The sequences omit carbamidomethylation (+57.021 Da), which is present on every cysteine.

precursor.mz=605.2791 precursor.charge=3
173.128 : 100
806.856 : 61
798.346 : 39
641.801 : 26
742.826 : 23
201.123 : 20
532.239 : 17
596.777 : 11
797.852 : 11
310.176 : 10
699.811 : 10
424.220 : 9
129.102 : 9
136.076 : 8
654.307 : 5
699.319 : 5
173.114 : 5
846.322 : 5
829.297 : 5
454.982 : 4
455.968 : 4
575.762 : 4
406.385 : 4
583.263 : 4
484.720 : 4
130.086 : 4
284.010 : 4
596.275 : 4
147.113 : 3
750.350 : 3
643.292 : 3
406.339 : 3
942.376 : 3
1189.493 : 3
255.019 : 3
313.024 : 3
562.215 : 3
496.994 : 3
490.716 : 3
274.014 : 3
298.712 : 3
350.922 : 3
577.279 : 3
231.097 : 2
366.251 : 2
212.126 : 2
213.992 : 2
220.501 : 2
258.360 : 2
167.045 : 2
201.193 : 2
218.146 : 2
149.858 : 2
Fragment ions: {"y1-H2O": 129.102, "y1-NH3": 130.086, "Imm-Y": 136.076, "y1": 147.113, "a2": 173.128, "b2": 201.123, "internal-TE": 231.097, "y2": 310.176, "y3": 424.220, "y8-NH3++": 490.716, "y9++": 577.279, "y10++": 641.801, "y5": 654.307, "y11++": 699.319, "y12++": 742.826, "y13-H2O++": 797.852, "y13-NH3++": 798.346, "y13++": 806.856}
Match: SIQSDERDDITENYK isolated at M+1 (90%)
PTMs: none; Formula: C74H117N21O32; Bonds covered: 9 of 14; Protein: Protein-glutamine gamma-glutamyltransferase 5 (TGM5, O43548); Taxon: Homo sapiens; Measured neutral mass: 1812.815 Da (M+1 peak); Residues the ladder does not order: S1-I2, R7-I10, T11-E12

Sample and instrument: Organism(s): Homo sapiens. The protease used was trypsin. Fragment ions were generated by HCD.